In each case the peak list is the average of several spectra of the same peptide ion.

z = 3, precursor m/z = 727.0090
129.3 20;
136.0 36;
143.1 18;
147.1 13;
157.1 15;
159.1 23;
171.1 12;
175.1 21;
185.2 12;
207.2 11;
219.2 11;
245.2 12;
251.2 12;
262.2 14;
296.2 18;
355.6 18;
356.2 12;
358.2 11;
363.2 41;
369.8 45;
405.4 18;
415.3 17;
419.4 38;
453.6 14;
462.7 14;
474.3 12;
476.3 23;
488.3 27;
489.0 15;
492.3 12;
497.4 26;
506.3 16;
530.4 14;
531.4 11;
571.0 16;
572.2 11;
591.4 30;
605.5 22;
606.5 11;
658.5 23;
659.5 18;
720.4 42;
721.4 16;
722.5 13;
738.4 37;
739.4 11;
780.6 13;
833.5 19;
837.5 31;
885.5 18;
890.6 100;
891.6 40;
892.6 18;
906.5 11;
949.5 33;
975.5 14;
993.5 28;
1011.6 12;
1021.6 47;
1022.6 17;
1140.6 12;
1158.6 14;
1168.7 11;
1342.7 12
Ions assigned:
147.1 y1
159.1 b2
245.2 y2-NH3
262.2 y2
296.2 b3
363.2 y3
369.8 b7++
419.4 b8++
462.7 b9++
476.3 y4
492.3 a5
497.4 b10-H2O++
506.3 b10++
571.0 b11-H2O++
591.4 b6
605.5 y5
606.5 y5 isotope
720.4 y6
738.4 b7
739.4 b7 isotope
833.5 y7
837.5 b8
890.6 y8
891.6 y8 isotope
906.5 b9-H2O
993.5 b10-H2O
1021.6 y9
1022.6 y9 isotope
1140.6 b11-H2O
1158.6 b11
1168.7 y10
1342.7 y12
Peptide: GTHSHAFVSSFMGLDEITDK, 99%
Mods: none | Theoretical neutral mass: 2178.0052 Da | Explained intensity: 60%

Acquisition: In terms of species, the sample is from Zea mays. Fragmentation | HCD. Fragment masses are of low resolution, good to about 0.5 m/z.